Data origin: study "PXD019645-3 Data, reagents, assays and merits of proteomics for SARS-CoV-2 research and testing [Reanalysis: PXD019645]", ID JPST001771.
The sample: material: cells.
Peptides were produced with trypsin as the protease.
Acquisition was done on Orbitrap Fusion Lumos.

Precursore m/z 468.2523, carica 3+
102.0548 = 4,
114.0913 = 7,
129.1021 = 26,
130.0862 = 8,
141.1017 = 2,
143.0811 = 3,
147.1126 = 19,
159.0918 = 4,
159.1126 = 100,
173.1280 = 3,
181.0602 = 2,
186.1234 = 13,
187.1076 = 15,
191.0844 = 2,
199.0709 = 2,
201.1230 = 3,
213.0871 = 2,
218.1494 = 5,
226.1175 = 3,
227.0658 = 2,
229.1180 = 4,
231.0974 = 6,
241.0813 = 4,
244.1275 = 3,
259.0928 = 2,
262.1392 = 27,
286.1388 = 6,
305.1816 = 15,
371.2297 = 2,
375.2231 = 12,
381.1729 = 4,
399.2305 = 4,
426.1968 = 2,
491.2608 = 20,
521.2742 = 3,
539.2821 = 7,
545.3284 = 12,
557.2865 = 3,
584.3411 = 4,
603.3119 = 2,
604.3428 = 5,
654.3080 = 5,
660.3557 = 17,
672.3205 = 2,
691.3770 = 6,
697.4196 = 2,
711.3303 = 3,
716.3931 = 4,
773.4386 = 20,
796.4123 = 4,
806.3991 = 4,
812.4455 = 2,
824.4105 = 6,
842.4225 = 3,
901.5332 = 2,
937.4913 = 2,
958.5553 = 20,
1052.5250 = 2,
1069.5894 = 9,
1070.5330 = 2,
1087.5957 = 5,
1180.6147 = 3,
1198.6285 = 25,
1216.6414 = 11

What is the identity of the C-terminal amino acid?
K, that is, lysine.

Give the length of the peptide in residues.
A total of 13 residues.

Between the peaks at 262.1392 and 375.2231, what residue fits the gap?
The gap equals 113.0839 and corresponds to leucine or isoleucine (L/I), which has a residue mass of 113.0841.

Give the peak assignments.
147.1126 is y1 +K, 262.1392 is y2 +D, 375.2231 is y3 +I, 545.3284 is y5 +GI, 660.3557 is y6 +D, 773.4386 is y7 +I, 901.5332 is y8 +K, 958.5553 is y9 +G, 1087.5957 is y10 +E, 1216.6414 is y11 +E, 187.1076 is b2 +SV, 129.1021 is y1-H2O, 130.0862 is y1-NH3, 244.1275 is y2-H2O, 1069.5894 is y10-H2O, 1198.6285 is y11-H2O, 159.1126 is a2, 186.1234 is internal GK, 201.1230 is internal VE-CO, 229.1180 is internal VE, 231.0974 is internal EE-CO, 241.0813 is internal EE-H2O, 259.0928 is internal EE, 286.1388 is internal IDG, 102.0548 is imm. E

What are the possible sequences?
SVEEGKIDGIIDK [0.99]
Probably co-isolated: EDSLWSAK (2+, m/z 468.23): 218.1494 is y2, 305.1816 is y3, 491.2608 is y4, 604.3428 is y5, 691.3770 is y6, 806.3991 is y7